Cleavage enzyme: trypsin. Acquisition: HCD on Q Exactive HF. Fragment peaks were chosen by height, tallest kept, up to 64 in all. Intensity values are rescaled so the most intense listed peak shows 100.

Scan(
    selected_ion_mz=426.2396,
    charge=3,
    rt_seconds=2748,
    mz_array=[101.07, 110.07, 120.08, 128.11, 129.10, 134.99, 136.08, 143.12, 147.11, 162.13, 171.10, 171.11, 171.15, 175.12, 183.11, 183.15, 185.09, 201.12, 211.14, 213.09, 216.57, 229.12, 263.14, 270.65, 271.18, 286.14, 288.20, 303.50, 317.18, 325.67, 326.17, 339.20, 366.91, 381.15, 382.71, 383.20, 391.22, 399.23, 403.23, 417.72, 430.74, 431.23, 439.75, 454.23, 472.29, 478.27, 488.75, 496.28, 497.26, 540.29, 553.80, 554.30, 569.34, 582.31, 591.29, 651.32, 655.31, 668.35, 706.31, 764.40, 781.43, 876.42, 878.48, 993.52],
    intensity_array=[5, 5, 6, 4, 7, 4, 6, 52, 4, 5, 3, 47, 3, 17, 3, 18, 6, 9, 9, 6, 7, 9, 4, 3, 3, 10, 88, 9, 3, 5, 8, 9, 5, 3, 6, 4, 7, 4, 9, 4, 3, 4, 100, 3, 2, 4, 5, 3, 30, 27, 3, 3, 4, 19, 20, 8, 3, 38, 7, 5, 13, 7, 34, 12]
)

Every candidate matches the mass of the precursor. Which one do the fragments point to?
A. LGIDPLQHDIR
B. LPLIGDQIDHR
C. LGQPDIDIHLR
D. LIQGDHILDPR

Option A. Matching b and y ions: 17 for A, 6 for B, 5 for C and 2 for D.

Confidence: 99%
Peak assignments:
175.12  y1
288.20  y2
403.23  y3
540.29  y4
270.65  y4^2+
668.35  y5
781.43  y6
391.22  y6^2+
878.48  y7
439.75  y7^2+
993.52  y8
497.26  y8^2+
553.80  y9^2+
582.31  y10^2+
171.11  b2
399.23  b4
496.28  b5
271.18  y2-NH3
651.32  y5-NH3
325.67  y5-H2O^2+
764.40  y6-NH3
382.71  y6-NH3^2+
430.74  y7-H2O^2+
431.23  y7-NH3^2+
488.75  y8-NH3^2+
143.12  a2
183.15  internal PL-CO
185.09  internal DP-CO
201.12  internal ID-CO
211.14  internal PL
213.09  internal DP
229.12  internal ID
286.14  internal GID
326.17  internal IDP
339.20  internal PLQ
381.15  internal QHD
454.23  internal DPLQ
591.29  internal PLQHD
101.07  Q immonium
110.07  H immonium
554.30  y9^2+ M+1